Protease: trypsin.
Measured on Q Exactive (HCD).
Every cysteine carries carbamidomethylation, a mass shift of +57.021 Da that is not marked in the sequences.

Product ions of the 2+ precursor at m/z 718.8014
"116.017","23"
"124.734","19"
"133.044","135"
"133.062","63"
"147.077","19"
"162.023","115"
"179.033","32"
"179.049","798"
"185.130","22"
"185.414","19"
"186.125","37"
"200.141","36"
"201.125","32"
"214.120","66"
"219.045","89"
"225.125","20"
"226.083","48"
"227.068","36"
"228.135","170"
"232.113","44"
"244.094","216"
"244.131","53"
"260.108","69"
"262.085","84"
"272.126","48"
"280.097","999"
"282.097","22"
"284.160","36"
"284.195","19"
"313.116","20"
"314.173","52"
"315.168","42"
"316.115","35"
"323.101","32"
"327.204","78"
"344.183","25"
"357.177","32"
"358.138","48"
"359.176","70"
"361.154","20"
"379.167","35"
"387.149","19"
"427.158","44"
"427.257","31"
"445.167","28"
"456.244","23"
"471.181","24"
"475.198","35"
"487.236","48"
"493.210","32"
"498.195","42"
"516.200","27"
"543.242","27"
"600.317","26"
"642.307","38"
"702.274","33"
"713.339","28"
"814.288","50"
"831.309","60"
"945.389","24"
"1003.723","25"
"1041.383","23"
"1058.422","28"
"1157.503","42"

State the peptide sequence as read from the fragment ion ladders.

At charge 2+, a precursor m/z of 718.8014 gives a neutral mass of 1435.588 Da.

Stepping through the y ions from the C-terminus, beginning from water plus a proton (19.018):
y1 179.049: +160.031 = C(+57.02)
y2 280.097: +101.048 = T
y3 379.167: +99.070 = V
y4 493.210: +114.043 = N
Final y -> MH+: 943.39 = a gap, not read here

b series, reading in from the N-terminus, initial value a proton (1.007):
b2 244.094: +243.087 = perhaps D + Q, or E + N, or G + W (order unknown)
b3 358.138: +114.044 = N
b4 445.167: +87.029 = S
b5 516.200: +71.033 = A
b ion 702.274: +186.074 = perhaps W, or A + D, or E + G (order unknown)
b ion 831.309: +129.035 = E
b ion 1058.422: +227.113 = perhaps L/I + N, or Q + V (order unknown)
b ion 1157.503: +99.081 = V
MH+ less water exceeds the last b ion by 261.08, corresponding to perhaps C(+57.02) + T, or M(+15.99) + N (order unknown)

Joining the ladders at b 831.309 and y 493.210: 113.08 = L/I

That gives <gap 243.087>NSA<gap 186.074>ELNVTC; these steps do not settle the rest. L stands for leucine or isoleucine, which have the same mass.

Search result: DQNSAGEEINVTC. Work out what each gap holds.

The gap of 243.087 is DQ, calculated 243.086.
The gap of 186.074 is GE, calculated 186.064.
The whole peptide comes to 1435.589 Da, against 1435.588 measured.

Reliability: 0.99
Assigned peaks: y1 (179.049) | y2 (280.097) | y3 (379.167) | y4 (493.210) | b2 (244.094) | b3 (358.138) | b4 (445.167) | b5 (516.200) | b7 (702.274) | b8 (831.309) | b10 (1058.422) | b11 (1157.503) | y2-H2O (262.085) | y3-H2O (361.154) | y4-H2O (475.198) | b2-H2O (226.083) | b2-NH3 (227.068) | b4-H2O (427.158) | b5-H2O (498.195) | b8-NH3 (814.288) | internal NV-CO (186.125) | internal IN-CO (200.141) | internal VT (201.125) | internal NV (214.120) | internal IN (228.135) | internal NVT (315.168) | internal GEE (316.115) | internal INV (327.204) | internal EIN (357.177) | internal EINV (456.244) | Imm-C(cam) (133.044)